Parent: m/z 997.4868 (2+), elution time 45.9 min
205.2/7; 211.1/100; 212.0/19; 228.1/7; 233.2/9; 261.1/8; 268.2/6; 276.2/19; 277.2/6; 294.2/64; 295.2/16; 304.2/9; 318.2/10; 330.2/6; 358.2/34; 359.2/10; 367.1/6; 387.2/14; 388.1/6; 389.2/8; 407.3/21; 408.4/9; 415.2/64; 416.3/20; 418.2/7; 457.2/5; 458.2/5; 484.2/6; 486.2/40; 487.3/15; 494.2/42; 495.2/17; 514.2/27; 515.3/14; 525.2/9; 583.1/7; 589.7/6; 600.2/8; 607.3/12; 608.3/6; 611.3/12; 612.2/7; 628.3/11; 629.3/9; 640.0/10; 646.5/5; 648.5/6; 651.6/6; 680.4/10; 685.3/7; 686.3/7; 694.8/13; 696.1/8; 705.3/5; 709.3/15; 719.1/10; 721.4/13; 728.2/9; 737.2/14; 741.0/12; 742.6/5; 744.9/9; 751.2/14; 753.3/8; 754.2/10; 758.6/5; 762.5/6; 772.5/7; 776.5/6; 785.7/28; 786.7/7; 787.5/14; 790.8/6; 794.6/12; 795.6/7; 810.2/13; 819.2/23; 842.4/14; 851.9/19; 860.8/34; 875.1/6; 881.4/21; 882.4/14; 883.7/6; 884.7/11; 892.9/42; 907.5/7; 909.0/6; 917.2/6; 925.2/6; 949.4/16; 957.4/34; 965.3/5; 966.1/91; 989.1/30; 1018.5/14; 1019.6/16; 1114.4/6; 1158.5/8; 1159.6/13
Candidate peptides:
1. PLFGVNGSGM(ox)HC(cam)NLSLFK - 99%
Chemical formula: C88H136N24O25S2 | Calculated mass: 1992.9550 Da | Precursor mass error: +2.0 ppm | Share of listed intensity explained: 38% | Bond coverage: 14 of 17 | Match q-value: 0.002 | Protein match: Glutamine synthetase (glnA, P12425) | Position in protein: 235-252 | Measured neutral mass: 1992.959 Da | Order not fixed by the main ion series: P1-L2, G9-M10, F17-K18
Annotation:
211.1 b2
276.2 y2-H2O
294.2 y2
330.2 a3
358.2 b3
359.2 b3 M+1
387.2 a4
389.2 y3-H2O
407.3 y3
415.2 b4
416.3 b4 M+1
494.2 y4
495.2 y4 M+1
514.2 b5
607.3 y5
608.3 y5 M+1
611.3 b6-NH3
628.3 b6
685.3 b7
721.4 y6
741.0 y13^2
772.5 b8
881.4 y7
882.4 y7 M+1
1018.5 y8

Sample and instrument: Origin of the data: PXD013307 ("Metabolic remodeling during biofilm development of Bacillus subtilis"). The sample under study is from Bacillus subtilis subsp. subtilis NCIB 3610 = ATCC 6051 = DSM 10. Experimental condition: strain: NCIB 3610; material: pellicle biofilm cells; time: 28 h. Digestion: trypsin. These are HCD spectra. Fragment m/z values are accurate only to about 0.5.